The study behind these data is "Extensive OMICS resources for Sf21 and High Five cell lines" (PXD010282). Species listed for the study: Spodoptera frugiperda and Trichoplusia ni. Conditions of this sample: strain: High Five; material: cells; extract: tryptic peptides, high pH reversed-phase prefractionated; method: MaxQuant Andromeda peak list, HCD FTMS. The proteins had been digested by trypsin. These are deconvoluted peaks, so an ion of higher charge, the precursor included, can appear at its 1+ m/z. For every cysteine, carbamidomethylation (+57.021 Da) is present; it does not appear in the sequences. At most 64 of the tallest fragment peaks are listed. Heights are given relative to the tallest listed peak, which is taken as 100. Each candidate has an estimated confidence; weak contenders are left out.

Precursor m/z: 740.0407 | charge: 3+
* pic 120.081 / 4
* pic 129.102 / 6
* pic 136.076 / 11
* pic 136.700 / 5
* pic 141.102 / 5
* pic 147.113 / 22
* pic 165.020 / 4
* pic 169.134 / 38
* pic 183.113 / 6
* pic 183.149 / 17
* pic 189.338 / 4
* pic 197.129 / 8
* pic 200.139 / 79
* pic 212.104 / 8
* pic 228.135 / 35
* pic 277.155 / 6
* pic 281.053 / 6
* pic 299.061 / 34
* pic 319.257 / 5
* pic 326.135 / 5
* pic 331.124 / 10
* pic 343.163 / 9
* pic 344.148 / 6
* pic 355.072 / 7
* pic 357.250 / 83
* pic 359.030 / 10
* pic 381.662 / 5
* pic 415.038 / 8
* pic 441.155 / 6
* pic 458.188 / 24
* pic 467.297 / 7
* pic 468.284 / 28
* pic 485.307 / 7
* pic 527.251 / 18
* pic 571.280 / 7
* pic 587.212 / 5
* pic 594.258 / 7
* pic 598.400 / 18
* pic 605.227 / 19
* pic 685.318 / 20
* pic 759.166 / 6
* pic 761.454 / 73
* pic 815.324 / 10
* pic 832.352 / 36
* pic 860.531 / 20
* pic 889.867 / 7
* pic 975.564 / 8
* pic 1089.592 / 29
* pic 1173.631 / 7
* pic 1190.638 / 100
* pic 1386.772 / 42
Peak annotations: 147.113 -> y1 | 357.250 -> y3 | 485.307 -> y4 | 598.400 -> y5 | 761.454 -> y6 | 860.531 -> y7 | 975.564 -> y8 | 1089.592 -> y9 | 1190.638 -> y10 | 1386.772 -> y12 | 228.135 -> b2 | 343.163 -> b3 | 458.188 -> b4 | 571.280 -> b5 | 685.318 -> b6 | 832.352 -> b7 | 129.102 -> y1-H2O | 467.297 -> y4-H2O | 468.284 -> y4-NH3 | 1173.631 -> y10-NH3 | 326.135 -> b3-NH3 | 441.155 -> b4-NH3 | 815.324 -> b7-NH3 | 200.139 -> a2 | 169.134 -> internal PV-CO | 197.129 -> internal PV | 277.155 -> internal YL | 331.124 -> internal TND | 344.148 -> internal LDD | 527.251 -> internal PVTND | 136.076 -> Imm-Y
Leading candidate: NLDDLNM[Oxidation]PVTNDVYLQPIK (99%)
Modifications: oxidation on M7
Formula: C97H156N24O33S
Calculated mass: 2217.0987 Da
Explained intensity: 82%
Protein match: Uncharacterized protein LOC113505954 (LOC113505954, A0A7E5WWU7)
Residues: 310-328
Taxon: Trichoplusia ni
Precursor neutral mass: 2217.100 Da
Stretches of unproven order: N1-L2, P8-V9, P17-I18